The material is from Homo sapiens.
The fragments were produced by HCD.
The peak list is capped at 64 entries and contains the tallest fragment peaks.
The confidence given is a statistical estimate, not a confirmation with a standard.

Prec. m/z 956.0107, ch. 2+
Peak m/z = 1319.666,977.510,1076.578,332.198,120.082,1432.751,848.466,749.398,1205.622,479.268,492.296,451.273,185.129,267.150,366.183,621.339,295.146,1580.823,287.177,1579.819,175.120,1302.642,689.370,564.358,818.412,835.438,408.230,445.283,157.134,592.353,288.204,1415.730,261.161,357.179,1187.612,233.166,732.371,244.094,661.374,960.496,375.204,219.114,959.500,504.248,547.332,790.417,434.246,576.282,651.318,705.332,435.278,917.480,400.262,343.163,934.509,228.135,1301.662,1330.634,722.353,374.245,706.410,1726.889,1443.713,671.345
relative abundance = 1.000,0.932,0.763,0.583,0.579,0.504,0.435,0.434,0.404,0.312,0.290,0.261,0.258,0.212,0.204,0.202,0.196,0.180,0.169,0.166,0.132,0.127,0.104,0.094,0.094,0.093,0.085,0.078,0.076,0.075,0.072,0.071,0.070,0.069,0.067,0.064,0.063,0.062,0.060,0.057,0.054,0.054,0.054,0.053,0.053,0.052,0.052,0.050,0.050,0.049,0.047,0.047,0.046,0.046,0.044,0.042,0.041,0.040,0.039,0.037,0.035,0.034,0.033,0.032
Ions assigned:
- 1319.666: y_11
- 977.510: y_8
- 1076.578: y_9
- 332.198: b_3
- 120.082: imm(F)
- 1432.751: y_12
- 848.466: y_7
- 749.398: y_6
- 1205.622: y_10
- 479.268: b_4
- 492.296: y_4
- 451.273: a_4
- 185.129: b_2
- 267.150: int FF-CO
- 366.183: int AFF
- 621.339: y_5
- 295.146: int FF
- 1580.823: y_13 M+1
- 1579.819: y_13
- 175.120: y_1
- 1302.642: y_11-NH3
- 689.370: b_6-NH3
- 564.358: a_5
- 818.412: b_7-NH3
- 835.438: b_7
- 408.230: int FFL
- 157.134: a_2
- 592.353: b_5
- 288.204: y_2
- 1415.730: y_12-NH3
- 261.161: int FL
- 357.179: int LNE
- 1187.612: y_10-H2O
- 233.166: int FL-CO
- 732.371: y_6-NH3
- 244.094: int NE
- 960.496: y_8-H2O M+1
- 375.204: int FLN
- 219.114: int AF
- 959.500: y_8-H2O
- 504.248: int FLNE
- 790.417: y_13(2+)
- 435.278: y_3
- 917.480: b_8-NH3
- 343.163: int NEV
- 934.509: b_8
- 228.135: int LN
- 1301.662: y_11-H2O
- 1726.889: y_14
Proposed sequence: LAFFLNEVEVQEGFLR (99%)
Modified residues: none | Molecular formula: C90H135N21O25 | Theoretical neutral mass: 1909.9938 Da | Source protein: Activating signal cointegrator 1 complex subunit 1 (ASCC1, Q8N9N2) | Protein's organism: Homo sapiens | Neutral mass: 1910.007 Da | Residues whose order the peaks leave open: L1-A2